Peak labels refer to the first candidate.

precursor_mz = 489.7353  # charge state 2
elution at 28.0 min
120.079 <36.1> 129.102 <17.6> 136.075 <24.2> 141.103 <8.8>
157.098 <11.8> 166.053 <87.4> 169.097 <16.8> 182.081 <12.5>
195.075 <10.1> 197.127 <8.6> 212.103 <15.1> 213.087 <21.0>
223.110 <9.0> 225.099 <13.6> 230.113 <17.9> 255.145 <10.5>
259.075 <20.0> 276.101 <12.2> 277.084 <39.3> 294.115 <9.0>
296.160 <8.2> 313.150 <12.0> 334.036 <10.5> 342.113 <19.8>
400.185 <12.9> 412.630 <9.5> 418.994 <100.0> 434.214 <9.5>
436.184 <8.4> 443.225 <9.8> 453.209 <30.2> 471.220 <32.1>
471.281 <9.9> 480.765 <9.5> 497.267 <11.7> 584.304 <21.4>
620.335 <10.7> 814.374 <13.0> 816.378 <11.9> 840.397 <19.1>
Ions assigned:
mz,ion
166.05,y1+
294.12,y2+
400.19,b4+
471.22,b5+
584.30,b6+
230.11,y2-CH4SO+
276.10,y2-H2O+
277.08,y2-NH3+
453.21,b5-H2O+
157.10,a2+
443.23,a5+
313.15,int(PNT)
Candidate: SPNTAITQM[+15.9949]
Match confidence: very strong, 99%
Mods: oxidation on M9
Elemental formula: C39H67N11O16S
Monoisotopic mass: 977.4488 Da
Precursor mass error: +7.4 ppm
Matched intensity: 38%
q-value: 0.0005
Taxon: Homo sapiens

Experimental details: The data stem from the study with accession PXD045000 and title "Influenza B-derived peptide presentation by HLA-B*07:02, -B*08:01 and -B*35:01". The material is from Homo sapiens. Experimental condition: strain: C1R.B*35:01; material: B-lymphoblastoid cells; genotype: transfected with HLA-B*35:01; treatment: uninfected; extract: HLA class I peptides immunopurified with W6/32 antibody; fraction: pool 2. Enzyme: none (no digestion step). Run on Q Exactive.